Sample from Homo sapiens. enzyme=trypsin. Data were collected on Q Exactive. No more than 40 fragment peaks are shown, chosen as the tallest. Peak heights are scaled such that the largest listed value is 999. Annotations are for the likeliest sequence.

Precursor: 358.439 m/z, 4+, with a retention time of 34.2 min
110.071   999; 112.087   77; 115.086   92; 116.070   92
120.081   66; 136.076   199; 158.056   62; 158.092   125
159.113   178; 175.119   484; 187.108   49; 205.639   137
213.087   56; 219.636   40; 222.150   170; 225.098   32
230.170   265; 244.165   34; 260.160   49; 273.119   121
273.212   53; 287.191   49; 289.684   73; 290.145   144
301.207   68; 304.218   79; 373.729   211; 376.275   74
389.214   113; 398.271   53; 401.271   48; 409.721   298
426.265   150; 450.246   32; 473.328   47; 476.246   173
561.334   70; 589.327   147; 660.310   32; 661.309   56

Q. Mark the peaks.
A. 110.071 imm. H; 112.087 imm. R-NH3; 136.076 imm. Y; 158.092 y1-NH3; 159.113 internal SV-CO; 175.119 y1; 187.108 internal SV; 213.087 internal PD; 222.150 b2^2+; 225.098 internal HS; 230.170 intact tag; 273.119 y2-NH3; 287.191 b1; 290.145 y2; 389.214 y3; 409.721 b5^2+; 426.265 b2-NH3; 476.246 y4; 589.327 b3-NH3

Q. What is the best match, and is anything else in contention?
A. [+229.1629]-GRYPDHSVDR
Conf.: secure

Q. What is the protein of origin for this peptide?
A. Scaffold attachment factor B1 (SAFB, Q15424), residues 755 to 764.

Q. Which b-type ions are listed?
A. b1, b2 and b5.

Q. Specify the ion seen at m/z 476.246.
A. That peak, m/z 476.246, is y4: the last 4 residues (SVDR), charge 1+.